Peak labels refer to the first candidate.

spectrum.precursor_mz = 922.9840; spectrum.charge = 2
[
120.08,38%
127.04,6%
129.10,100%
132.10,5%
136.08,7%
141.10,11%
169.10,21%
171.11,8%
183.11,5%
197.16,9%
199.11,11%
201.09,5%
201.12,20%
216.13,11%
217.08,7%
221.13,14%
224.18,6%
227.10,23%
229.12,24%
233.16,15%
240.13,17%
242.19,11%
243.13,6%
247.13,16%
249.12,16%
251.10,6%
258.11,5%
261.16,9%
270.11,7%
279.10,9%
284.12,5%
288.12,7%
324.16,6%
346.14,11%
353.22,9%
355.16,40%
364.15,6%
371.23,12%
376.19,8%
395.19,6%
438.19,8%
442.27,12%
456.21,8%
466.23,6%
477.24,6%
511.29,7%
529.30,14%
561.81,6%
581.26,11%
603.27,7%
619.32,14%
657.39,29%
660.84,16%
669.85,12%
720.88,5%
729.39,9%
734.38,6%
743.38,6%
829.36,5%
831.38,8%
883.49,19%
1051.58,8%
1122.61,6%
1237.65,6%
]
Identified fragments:
ion	m/z
immonium F	120.08
y1	132.10
b2-H2O	224.18
y2-H2O	229.12
internal PAA	240.13
b2	242.19
y2	247.13
internal AAD	258.11
internal EAS-H2O	270.11
internal EAS	288.12
internal PEP	324.16
internal DTF-H2O	346.14
b3-H2O	353.22
internal PAAD	355.16
internal DTF	364.15
b3	371.23
internal FLD	376.19
internal PEPA	395.19
b4	442.27
internal PAADT	456.21
internal DTFL	477.24
b5-H2O	511.29
b5	529.30
b11++	561.81
internal PEPAAD	581.26
internal PAADTF	603.27
b12++	619.32
b6	657.39
b13-H2O++	660.84
b13++	669.85
b14-H2O++	734.38
b14++	743.38
b8	883.49
b10	1051.58
b11	1122.61
b12	1237.65
Shortlist:
* KLEASKPEPAADTFLDL - very high
Modified residues: none; Elemental formula: C83H133N19O28; Precursor error: -1.8 ppm; Intensity explained: 54%; Backbone bonds with an ion: 13 of 16; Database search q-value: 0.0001; Protein match: 60S ribosomal protein (AA0117_g3753, A0A177DWF9); Location: 351-367; Specificity: one end was not made by the enzyme; Order taken from the database: K1-L2, P7-E8, P9-A10

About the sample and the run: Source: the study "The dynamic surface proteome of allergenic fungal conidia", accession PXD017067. Recorded for this sample: organism: Alternaria alternata; material: resting conidia. Protease: trypsin. Acquisition instrument: Q Exactive.